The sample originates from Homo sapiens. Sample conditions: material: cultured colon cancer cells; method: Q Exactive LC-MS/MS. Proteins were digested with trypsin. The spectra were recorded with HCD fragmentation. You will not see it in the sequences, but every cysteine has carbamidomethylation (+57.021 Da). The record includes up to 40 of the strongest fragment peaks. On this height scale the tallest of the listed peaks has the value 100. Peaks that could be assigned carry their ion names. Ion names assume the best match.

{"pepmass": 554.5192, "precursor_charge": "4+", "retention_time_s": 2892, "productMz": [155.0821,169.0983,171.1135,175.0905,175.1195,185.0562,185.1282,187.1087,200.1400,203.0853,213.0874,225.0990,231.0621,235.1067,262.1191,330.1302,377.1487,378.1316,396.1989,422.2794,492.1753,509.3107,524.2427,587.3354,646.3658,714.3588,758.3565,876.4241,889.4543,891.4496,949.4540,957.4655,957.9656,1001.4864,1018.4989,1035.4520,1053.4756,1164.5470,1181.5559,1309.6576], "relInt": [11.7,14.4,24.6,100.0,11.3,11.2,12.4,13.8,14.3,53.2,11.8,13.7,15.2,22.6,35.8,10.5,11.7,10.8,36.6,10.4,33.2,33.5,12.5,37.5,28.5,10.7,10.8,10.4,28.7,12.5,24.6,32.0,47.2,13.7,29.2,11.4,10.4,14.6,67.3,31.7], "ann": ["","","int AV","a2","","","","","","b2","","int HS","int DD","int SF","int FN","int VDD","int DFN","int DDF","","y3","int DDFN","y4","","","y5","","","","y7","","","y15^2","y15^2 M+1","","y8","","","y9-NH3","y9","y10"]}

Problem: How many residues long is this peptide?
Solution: A total of 18 residues.

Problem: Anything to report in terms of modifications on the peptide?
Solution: No, none to report.

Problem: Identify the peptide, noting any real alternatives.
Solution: MAVDDFNLKYENEHSFKK - 99%

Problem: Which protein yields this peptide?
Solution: Keratin, type I cytoskeletal 23 (KRT23, Q9C075), residues 152 to 169.

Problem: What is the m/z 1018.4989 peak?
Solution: The peak at m/z 1018.4989 is assigned to y8, which represents the last 8 residues (ENEHSFKK), charge 1+.

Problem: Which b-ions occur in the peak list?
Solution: b2.